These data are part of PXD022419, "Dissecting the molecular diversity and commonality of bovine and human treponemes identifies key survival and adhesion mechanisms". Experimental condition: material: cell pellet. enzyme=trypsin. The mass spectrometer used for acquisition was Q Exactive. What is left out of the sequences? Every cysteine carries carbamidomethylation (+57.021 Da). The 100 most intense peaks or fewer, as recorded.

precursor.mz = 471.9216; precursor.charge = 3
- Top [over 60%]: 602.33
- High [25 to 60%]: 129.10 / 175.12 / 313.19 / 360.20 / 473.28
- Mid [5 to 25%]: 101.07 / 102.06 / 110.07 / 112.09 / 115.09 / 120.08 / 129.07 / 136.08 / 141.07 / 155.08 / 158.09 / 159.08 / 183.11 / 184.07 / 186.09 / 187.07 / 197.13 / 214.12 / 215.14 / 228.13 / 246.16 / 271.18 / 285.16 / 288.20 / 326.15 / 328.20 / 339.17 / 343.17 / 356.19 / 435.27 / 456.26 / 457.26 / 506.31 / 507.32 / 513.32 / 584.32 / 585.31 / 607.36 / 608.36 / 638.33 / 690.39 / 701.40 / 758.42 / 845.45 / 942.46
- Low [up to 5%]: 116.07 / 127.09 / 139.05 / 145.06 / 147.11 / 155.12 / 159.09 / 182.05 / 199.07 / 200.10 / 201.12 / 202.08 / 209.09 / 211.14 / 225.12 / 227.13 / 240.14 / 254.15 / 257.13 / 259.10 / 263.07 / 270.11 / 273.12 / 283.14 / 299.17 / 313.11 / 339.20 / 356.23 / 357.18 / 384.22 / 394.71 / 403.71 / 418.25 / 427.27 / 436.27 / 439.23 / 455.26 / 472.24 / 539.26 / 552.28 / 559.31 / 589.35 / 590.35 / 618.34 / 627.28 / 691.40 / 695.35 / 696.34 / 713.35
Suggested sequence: VGVGAANSGVELNAR, probability 98%
PTMs: none
Calculated mass: 1412.7372 Da
Intensity explained: 58%
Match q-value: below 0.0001
From protein: TAXI family TRAP transporter solute receptor (HMPREF9195_02351, A0AA87TDX4)
Precursor neutral mass: 1412.743 Da
Annotated peaks:
101.07 int. GA-CO
102.06 imm. E
112.09 imm. R-NH3
129.07 int. GA
129.10 a2
145.06 int. SG
158.09 y1-NH3
175.12 y1
184.07 int. NS-H2O
186.09 int. AN
200.10 int. GAA
202.08 int. NS
214.12 int. GVG
228.13 int. LN
246.16 y2
257.13 int. AAN
259.10 int. NSG
273.12 int. ANS
285.16 int. GVGA
299.17 int. LNA
313.19 b4
339.17 int. ELN-H2O
343.17 y3-NH3
356.23 a5
357.18 int. ELN
360.20 y3
384.22 b5
427.27 a6
455.26 b6
456.26 y4-NH3
552.28 b7-NH3
584.32 y5-H2O
585.31 y5-NH3
602.33 y5
638.33 b8-H2O
695.35 b9-H2O
696.34 b9-NH3
701.40 y6
713.35 b9
758.42 y7
845.45 y8
942.46 y9-NH3